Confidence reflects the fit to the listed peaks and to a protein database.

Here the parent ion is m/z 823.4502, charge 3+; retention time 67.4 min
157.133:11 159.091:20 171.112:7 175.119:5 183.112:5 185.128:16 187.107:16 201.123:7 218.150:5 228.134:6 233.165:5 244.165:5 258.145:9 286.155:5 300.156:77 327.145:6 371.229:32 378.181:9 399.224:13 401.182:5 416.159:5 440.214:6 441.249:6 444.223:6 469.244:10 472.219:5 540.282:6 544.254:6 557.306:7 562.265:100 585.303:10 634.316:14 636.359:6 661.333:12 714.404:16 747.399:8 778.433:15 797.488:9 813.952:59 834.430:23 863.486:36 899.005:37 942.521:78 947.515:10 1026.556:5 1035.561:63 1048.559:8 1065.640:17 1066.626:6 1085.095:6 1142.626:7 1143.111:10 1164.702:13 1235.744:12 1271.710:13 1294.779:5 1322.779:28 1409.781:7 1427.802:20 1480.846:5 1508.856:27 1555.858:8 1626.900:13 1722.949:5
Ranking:
1. LADVWSAVAQGVEVRILVPSC(+57.02)AK (very high)
Molecular formula: C110H182N30O32S
Calculated mass: 2467.3257 Da
Explained intensity: 72%
Bond coverage: 14 of 22
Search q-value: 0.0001
Residues the ladder does not order: L1-A2, G11-V12, E13-L17, P19-S20, A22-K23
Matched peaks: a2 (157.133), immonium W (159.091), internal AV (171.112), b2 (185.128), y2-17 (201.123), y2 (218.150), internal SAV (258.145), internal VW (286.155), b3 (300.156), a4 (371.229), y3 (378.181), b4 (399.224), internal DVW (401.182), internal PSC(+57.02)A (416.159), internal VWSA (444.223), internal ADVW (472.219), y5-18 (544.254), a5 (557.306), y5 (562.265), b5 (585.303), y11(2+) (636.359), y6 (661.333), y13(2+) (714.404), y14(2+) (778.433), y15(2+) (813.952), y16(2+) (863.486), y17(2+) (899.005), y18(2+) (942.521), y19(2+) (1035.561), y20(2+) (1085.095), y11 (1271.710), y13-18 (1409.781), y13 (1427.802), y14 (1555.858), y15 (1626.900)

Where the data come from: Sample species: Drosophila melanogaster. Conditions of this sample: material: ovary; genotype: transgenic Zucchini-TurboID; treatment: bait: Zucchini-TurboID; extract: streptavidin-enriched biotinylated peptides. Peptides were produced with trypsin as the protease. Fragmentation: HCD; instrument: Orbitrap Eclipse.